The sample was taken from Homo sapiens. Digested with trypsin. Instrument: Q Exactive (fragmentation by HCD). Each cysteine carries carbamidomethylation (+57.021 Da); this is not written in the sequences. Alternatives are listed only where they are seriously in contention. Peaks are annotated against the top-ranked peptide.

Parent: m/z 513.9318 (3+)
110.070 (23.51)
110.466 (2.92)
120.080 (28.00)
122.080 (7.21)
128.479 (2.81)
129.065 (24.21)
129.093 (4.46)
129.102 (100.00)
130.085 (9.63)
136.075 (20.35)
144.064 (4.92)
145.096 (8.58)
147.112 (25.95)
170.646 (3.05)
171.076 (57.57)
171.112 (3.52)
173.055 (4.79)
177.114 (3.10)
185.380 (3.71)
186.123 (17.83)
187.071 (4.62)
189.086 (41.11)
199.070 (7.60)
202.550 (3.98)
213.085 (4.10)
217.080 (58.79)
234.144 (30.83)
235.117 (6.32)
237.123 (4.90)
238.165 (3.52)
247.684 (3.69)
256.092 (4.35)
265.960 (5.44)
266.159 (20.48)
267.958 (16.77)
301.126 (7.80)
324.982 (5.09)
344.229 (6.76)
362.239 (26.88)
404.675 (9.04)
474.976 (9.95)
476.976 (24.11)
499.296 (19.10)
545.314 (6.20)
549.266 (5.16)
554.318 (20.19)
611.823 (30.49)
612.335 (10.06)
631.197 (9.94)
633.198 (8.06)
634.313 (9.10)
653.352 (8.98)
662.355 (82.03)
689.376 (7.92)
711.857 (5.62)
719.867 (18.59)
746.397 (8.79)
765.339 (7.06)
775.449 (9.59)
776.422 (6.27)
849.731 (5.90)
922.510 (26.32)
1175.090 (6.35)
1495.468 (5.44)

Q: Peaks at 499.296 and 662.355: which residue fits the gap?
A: Gap of 163.059 observed, consistent with residue mass 163.063 for tyrosine (Y).

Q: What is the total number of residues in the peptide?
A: It has 13 residues.

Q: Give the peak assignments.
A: {"147.112": "y1 +K", "234.144": "y2 +S", "362.239": "y3 +K", "499.296": "y4 +H", "662.355": "y5 +Y", "775.449": "y6 +L", "922.510": "y7 +F", "554.318": "y9^2 +GK", "611.823": "y10^2 +D", "719.867": "y12^2 +DT", "217.080": "b2 +TD", "765.339": "b7", "129.102": "y1-H2O", "130.085": "y1-NH3", "344.229": "y3-H2O", "545.314": "y9-H2O^2", "653.352": "y11-H2O^2", "199.070": "b2-H2O", "301.126": "b6-NH3^2", "189.086": "a2", "173.055": "int DG", "186.123": "int GK", "238.165": "int HK-CO", "266.159": "int HK", "110.070": "imm. H", "120.080": "imm. F", "136.075": "imm. Y"}

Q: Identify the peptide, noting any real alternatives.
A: TDTDGKFLYHKSK
Confidence in the match: 0.99
Competing matches: n/a

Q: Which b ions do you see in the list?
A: b2 and b7.

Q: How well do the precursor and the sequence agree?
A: The deviation from the calculated m/z of 513.9316 is +0.4 ppm.